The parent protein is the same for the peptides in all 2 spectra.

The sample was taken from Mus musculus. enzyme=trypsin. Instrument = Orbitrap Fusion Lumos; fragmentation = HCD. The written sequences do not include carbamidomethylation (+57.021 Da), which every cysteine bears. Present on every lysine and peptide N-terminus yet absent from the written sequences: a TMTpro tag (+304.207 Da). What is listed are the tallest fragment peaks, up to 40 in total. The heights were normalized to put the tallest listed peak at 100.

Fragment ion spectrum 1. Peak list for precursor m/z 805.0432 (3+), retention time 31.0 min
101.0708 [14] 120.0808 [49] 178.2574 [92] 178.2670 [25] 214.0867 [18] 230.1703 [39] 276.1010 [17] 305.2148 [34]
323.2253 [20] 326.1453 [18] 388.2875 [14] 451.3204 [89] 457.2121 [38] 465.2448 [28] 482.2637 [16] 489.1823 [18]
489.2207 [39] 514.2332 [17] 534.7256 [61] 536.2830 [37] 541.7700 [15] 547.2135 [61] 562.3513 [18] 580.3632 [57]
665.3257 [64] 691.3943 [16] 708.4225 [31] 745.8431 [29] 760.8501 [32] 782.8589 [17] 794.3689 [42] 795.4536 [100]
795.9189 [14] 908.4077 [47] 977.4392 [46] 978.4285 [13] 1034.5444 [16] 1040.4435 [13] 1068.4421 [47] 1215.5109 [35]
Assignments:
451.32	y1
580.36	y2
708.42	y3
795.45	y4
465.24	b1
536.28	b2
665.33	b3
794.37	b4
908.41	b5
1068.44	b6
1215.51	b7
562.35	y2-18
691.39	y3-17
1034.54	y6-17
1040.44	a6
276.10	int M[+15.9949]Q
101.07	imm. Q
120.08	imm. F
305.21	cleaved tag
Ranked matches:
  CAEENCFM[+15.9949]QQSQEK (prob. 99%)

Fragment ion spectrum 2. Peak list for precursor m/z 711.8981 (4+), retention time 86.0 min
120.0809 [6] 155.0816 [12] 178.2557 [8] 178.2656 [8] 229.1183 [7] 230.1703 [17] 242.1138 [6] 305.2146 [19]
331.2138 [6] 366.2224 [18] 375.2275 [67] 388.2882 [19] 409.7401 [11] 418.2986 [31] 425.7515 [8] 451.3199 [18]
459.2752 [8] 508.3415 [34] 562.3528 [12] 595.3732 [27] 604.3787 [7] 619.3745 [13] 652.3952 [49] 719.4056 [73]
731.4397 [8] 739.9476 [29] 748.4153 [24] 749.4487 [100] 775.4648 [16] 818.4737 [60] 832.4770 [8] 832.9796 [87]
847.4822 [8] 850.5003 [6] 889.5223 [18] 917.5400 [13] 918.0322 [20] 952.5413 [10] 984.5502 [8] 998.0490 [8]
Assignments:
451.32	y1
508.34	y2
595.37	y3
652.40	y4
749.45	y5
375.23	y5^2
850.50	y6
425.75	y6^2
418.30	b1
604.38	b2
719.41	b3
818.47	b4
917.54	b5
739.95	b7^2
775.46	b8^2
832.98	b9^2
889.52	b10^2
918.03	b11^2
998.05	b12^2
731.44	y5-18
366.22	y5-18^2
155.08	int PG
229.12	int VE
242.11	int PGS
562.35	int EK
619.37	int KAD
748.42	int EKAD
305.21	cleaved tag
Ranked matches:
  IWDVVEKADIGCTPGSGK (prob. 99%)

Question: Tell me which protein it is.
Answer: Complement C3 (C3, P01027).